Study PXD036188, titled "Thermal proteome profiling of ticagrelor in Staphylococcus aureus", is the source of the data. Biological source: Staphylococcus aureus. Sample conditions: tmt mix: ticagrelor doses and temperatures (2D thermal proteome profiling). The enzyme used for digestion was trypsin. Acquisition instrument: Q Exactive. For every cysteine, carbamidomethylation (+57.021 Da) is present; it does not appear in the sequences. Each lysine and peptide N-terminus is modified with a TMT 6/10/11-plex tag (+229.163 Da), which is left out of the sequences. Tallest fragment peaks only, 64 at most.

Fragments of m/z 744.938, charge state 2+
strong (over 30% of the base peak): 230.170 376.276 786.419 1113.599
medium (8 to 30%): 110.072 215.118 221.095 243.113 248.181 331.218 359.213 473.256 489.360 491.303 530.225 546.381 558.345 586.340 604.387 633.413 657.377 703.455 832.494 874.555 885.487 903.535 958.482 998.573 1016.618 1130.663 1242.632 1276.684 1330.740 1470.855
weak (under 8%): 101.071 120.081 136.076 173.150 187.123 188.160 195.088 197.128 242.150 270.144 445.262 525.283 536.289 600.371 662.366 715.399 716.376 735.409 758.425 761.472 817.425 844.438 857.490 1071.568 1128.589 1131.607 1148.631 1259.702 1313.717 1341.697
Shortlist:
1) ENLAEVLDK (prob. 99%)
Theoretical neutral mass: 1487.8601 Da
Explained intensity: 65%
Measured neutral mass: 1487.861 Da
Order not fixed by the main ion series: none
Fragment annotation: tag ion 230.17 | a1 331.22 | b1 359.21 | y1 376.28 | a2 445.26 | b2 473.26 | y2 491.30 | a3 558.35 | b3 586.34 | y3 604.39 | b4 657.38 | y4 703.46 | a5 758.43 | b5 786.42 | y5 832.49 | a6 857.49 | b6 885.49 | y6 903.54 | b7 998.57 | y7 1016.62 | b8 1113.60 | y8 1130.66